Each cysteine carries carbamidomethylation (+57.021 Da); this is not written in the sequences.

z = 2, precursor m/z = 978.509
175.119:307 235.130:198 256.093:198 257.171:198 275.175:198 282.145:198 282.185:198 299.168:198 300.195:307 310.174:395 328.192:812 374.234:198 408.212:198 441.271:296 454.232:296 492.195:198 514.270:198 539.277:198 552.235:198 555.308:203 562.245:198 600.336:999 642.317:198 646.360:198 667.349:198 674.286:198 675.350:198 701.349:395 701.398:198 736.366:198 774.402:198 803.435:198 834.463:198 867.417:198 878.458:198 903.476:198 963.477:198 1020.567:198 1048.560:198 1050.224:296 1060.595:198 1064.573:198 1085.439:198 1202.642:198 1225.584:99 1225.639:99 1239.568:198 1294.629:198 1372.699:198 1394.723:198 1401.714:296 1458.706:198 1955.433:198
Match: [+42.0106]-ATLIGGPSAVM[+15.9949]QATPEVQK
ID confidence: 0.90
Modified residues: acetylation on the N-terminus and oxidation on M11 | Monoisotopic mass: 1955.0034 Da | Matched intensity: 38% | Bond coverage: 7 of 18 | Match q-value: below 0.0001
Matched peaks: 275.175 -> y2, 374.234 -> y3, 600.336 -> y5, 1401.714 -> y13, 701.349 -> y13 2+, 1458.706 -> y14, 328.192 -> b3, 441.271 -> b4, 555.308 -> b6, 1394.723 -> y14-CH4SO, 310.174 -> b3-H2O, 300.195 -> a3, 454.232 -> int PEVQ

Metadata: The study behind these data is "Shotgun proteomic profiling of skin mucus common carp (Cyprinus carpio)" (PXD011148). The biological source of the sample is Cyprinus carpio. Conditions of this sample: material: skin mucus; treatment: non-exposed control; group: non-exposed control. Protease used: trypsin. Tandem mass spectra were obtained on TripleTOF 5600.